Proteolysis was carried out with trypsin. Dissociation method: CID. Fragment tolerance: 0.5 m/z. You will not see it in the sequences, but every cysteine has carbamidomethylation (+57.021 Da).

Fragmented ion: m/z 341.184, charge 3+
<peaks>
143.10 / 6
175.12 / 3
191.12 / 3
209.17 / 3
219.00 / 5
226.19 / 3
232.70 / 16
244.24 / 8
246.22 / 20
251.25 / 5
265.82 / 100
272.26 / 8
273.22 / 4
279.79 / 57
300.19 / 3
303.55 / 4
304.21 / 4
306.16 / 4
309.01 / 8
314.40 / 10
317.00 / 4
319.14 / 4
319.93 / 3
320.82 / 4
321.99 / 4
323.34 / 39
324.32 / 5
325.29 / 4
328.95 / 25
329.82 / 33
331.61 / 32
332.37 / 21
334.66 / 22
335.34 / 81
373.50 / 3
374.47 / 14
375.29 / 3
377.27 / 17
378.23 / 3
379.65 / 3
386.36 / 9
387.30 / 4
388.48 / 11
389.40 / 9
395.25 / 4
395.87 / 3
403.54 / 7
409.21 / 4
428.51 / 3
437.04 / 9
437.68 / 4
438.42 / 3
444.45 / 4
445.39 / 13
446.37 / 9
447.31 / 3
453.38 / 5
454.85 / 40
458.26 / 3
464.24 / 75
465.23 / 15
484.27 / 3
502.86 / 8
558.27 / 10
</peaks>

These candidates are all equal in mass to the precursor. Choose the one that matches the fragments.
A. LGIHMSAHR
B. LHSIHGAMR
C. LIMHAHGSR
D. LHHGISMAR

Best fit: D

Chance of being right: 99%
Assignments: y1 175.12, y2 246.22, y3 377.27, y4 464.24, y4^2+ 232.70, y7^2+ 386.36, y8^2+ 454.85, b2 251.25, b4 445.39, b5 558.27, b5^2+ 279.79, b6^2+ 323.34, b6-H2O^2+ 314.40, p-H2O^3+ 335.34, y3 M+1 378.23, y4 M+1 465.23